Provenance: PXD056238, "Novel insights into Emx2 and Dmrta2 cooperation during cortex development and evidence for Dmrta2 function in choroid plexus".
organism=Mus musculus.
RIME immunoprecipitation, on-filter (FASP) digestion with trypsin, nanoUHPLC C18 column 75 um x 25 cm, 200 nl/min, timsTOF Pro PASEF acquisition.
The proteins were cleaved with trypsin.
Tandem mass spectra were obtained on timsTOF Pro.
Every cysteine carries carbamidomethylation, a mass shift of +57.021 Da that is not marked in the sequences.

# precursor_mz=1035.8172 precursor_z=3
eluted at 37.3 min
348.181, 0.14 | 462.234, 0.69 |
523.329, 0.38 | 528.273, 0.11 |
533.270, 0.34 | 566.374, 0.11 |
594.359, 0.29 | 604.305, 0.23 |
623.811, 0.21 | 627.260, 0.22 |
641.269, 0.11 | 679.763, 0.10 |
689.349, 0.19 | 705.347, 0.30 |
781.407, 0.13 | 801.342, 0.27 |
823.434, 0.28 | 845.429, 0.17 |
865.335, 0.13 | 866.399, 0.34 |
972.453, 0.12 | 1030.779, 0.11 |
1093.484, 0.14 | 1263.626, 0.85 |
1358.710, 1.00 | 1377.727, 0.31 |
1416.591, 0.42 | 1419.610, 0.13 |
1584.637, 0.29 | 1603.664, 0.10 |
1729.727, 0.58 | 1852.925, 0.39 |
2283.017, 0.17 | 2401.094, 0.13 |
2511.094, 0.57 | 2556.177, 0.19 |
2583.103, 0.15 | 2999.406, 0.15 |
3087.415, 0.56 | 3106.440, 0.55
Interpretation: LVGGPVAGGDPNQTIQGQYCDICTAANSNK (strong)
PTMs: only the fixed ones
Formula: C128H205N39O47S2
Calculated mass: 3104.4291 Da
Explained intensity: 64%
Backbone bonds with an ion: 14 of 29
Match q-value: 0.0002
Observed mass: 3104.430 Da
Residues the ladder does not order: L1-V6, G8-D10, P11-T14, G17-Q18, D21-C23, S28-K30
Matched peaks: y3+ = 348.18, y4+ = 462.23, b6+ = 523.33, y5+ = 533.27, b7+ = 594.36, y6+ = 604.31, y11++ = 627.26, y7+ = 705.35, y14++ = 801.34, b10+ = 823.43, y10+ = 1093.48, b14+ = 1263.63, b15-H2O+ = 1358.71, y12+ = 1416.59, y14-NH3+ = 1584.64, y15+ = 1729.73, b19+ = 1852.93, y20+ = 2283.02, b23+ = 2401.09, b25-NH3+ = 2556.18, y24+ = 2583.10